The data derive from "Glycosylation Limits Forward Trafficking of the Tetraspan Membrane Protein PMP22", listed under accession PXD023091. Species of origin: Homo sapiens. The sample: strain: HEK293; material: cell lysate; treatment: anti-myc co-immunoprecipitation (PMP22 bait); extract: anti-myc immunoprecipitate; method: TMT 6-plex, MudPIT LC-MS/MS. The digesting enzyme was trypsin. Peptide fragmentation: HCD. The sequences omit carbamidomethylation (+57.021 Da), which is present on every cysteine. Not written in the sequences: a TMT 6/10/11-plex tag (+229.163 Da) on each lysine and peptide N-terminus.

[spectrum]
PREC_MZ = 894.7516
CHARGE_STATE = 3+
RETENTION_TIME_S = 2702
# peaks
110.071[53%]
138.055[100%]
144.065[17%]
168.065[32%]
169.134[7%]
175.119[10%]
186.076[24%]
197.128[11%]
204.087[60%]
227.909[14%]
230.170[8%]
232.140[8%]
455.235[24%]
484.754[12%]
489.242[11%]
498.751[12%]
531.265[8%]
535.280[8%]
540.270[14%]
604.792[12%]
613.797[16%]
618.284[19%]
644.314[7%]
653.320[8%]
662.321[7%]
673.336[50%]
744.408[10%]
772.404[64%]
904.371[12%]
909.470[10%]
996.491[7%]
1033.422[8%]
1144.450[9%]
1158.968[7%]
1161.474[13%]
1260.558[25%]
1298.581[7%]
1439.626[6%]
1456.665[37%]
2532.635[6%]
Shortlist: {"EENAVHSTEPVVQENGDEAGEGR": 0.99}
Chemical formula: C106[13C]4H173N32[15N]O45
Theoretical neutral mass: 2681.2368 Da
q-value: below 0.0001
From protein: Vigilin (HDLBP, Q00341)
Organism: Homo sapiens
Precursor neutral mass: 2681.233 Da
Assignments: 110.071 [H immonium]; 169.134 [PV-CO internal]; 175.119 [y1]; 197.128 [PV internal]; 230.170 [whole tag]; 232.140 [y2]; 455.235 [b6²⁺]; 489.242 [y5]; 498.751 [b7²⁺]; 540.270 [b8-H2O²⁺]; 604.792 [b9-H2O²⁺]; 613.797 [b9²⁺]; 618.284 [y6]; 653.320 [b10-H2O²⁺]; 662.321 [b10²⁺]; 673.336 [b4]; 744.408 [a5]; 772.404 [b5]; 904.371 [y9]; 909.470 [b6]; 996.491 [b7]; 1033.422 [y10]; 1144.450 [y11-NH3]; 1161.474 [y11]; 1456.665 [y14]